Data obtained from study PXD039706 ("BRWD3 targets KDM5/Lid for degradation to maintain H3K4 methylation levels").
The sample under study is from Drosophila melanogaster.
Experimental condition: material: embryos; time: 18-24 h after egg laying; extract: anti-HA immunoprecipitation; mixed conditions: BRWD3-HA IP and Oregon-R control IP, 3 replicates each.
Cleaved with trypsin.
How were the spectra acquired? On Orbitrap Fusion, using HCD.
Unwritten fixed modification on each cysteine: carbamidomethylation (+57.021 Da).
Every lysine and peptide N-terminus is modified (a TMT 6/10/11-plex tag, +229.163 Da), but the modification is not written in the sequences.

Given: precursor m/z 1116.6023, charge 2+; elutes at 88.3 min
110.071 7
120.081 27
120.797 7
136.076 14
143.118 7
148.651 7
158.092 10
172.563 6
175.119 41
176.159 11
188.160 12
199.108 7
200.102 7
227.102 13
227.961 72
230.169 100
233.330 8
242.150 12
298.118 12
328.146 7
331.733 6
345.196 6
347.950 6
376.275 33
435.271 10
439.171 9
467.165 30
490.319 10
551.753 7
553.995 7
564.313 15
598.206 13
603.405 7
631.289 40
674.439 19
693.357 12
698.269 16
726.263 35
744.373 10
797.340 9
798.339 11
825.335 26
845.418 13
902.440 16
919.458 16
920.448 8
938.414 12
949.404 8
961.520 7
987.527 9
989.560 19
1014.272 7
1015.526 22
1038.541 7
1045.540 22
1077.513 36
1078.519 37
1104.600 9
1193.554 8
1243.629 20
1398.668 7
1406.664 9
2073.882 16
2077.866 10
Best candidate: DNGDLTGIIDWEALNK
Confidence: very high
PTMs: only the fixed ones | Chemical formula: C93[13C]8H160N22[15N]2O32 | Monoisotopic mass: 2231.1840 Da | Share of listed intensity explained: 31% | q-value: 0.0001 | Organism: Drosophila melanogaster
Labelled peaks:
230.17,tag ion
631.29,b4
376.28,y1
1015.53,b8
1243.63,b10
989.56,y6
674.44,y4
902.44,b7
845.42,b6
490.32,y2
744.37,b5
987.53,a8
603.41,y3
345.20,b1